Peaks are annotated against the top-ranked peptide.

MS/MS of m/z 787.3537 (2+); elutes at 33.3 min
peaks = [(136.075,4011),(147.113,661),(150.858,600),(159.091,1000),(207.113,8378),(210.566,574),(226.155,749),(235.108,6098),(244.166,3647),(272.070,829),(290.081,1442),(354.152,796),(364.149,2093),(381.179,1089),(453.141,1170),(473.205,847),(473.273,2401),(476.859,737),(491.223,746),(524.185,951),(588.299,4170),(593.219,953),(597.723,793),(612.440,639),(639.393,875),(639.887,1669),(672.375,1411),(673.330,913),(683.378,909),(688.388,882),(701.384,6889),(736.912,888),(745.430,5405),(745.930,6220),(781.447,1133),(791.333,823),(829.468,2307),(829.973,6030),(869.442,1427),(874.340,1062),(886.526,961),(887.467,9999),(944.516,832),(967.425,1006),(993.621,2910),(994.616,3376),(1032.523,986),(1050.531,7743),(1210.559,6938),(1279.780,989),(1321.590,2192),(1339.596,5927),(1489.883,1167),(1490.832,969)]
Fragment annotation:
- y1 +K, 147.113
- y2 +P, 244.166
- y5 +AGT, 473.273
- y6 +D, 588.299
- y7 +L, 701.384
- y8 +W, 887.467
- y9 +Y, 1050.531
- y10 +C[Carbamidomethyl], 1210.559
- y11 +E, 1339.596
- b2 +AY, 235.108
- b3 +E, 364.149
- b4 +C[Carbamidomethyl], 524.185
- y2-H2O, 226.155
- y7-H2O, 683.378
- y8-H2O, 869.442
- y9-H2O, 1032.523
- y11-H2O, 1321.590
- a2, 207.113
- EC[Carbamidomethyl]-H2O internal, 272.070
- EC[Carbamidomethyl] internal, 290.081
- immonium Y, 136.075
- immonium W, 159.091
Putative peptide: AYEC[Carbamidomethyl]YWLDAGTPK, secure, 99%
PTMs: carbamidomethylation on C4
Chemical formula: C72H100N16O22S
Monoisotopic mass: 1572.6919 Da
Error: +0.6 ppm
Intensity explained: 61%
Measured neutral mass: 1572.693 Da

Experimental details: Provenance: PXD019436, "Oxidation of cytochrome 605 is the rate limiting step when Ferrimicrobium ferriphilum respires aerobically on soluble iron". Sample source (organism): Ferrimicrobium acidiphilum DSM 19497. Sample conditions: strain: DSM 19497; material: cells. The proteins were cleaved with trypsin. The instrument in this experiment was Orbitrap Fusion; ions were fragmented by HCD.